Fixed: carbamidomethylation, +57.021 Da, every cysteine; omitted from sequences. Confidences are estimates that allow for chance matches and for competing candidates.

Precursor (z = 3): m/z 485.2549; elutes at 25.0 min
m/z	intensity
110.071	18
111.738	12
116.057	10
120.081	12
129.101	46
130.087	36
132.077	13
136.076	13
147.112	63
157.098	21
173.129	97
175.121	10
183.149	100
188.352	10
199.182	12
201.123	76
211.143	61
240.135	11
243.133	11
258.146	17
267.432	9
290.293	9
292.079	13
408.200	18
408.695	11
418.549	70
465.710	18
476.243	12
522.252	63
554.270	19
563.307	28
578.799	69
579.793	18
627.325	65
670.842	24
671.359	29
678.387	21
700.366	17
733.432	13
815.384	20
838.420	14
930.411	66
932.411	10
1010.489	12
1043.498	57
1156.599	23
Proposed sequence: ISPLIDDHSSLEK, 0.99
PTMs: none
Theoretical neutral mass: 1452.7460 Da
Precursor error: -2.2 ppm
Matched intensity: 77%
Bonds covered: 9 of 12
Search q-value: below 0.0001
From protein: Gypsy retrotransposon integrase-like protein 1 (GIN1, Q9NXP7)
Position in protein: 493-505
Species: Homo sapiens
Precursor neutral mass: 1452.743 Da
Order taken from the database: S9-E12
Annotated peaks: imm(H) = 110.07, y_1-H2O = 129.10, y_1-NH3 = 130.09, y_1 = 147.11, a_2 = 173.13, internal-PL-CO = 183.15, b_2 = 201.12, internal-PL = 211.14, internal-LE = 243.13, y_2-H2O = 258.15, y_7²⁺ = 408.20, y_11³⁺ = 418.55, y_8²⁺ = 465.71, y_9²⁺ = 522.25, y_5 = 563.31, y_10²⁺ = 578.80, y_11²⁺ = 627.33, y_12²⁺ = 670.84, y_6 = 700.37, y_7 = 815.38, y_8 = 930.41, y_9 = 1043.50, y_10 = 1156.60

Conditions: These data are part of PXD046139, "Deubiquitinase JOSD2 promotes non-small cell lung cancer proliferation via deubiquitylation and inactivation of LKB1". Sampled organism(s): Homo sapiens. Experimental condition: material: cell lysate affinity pull-down. Proteolytic enzyme: trypsin. Fragmentation: HCD; instrument: Q Exactive Plus.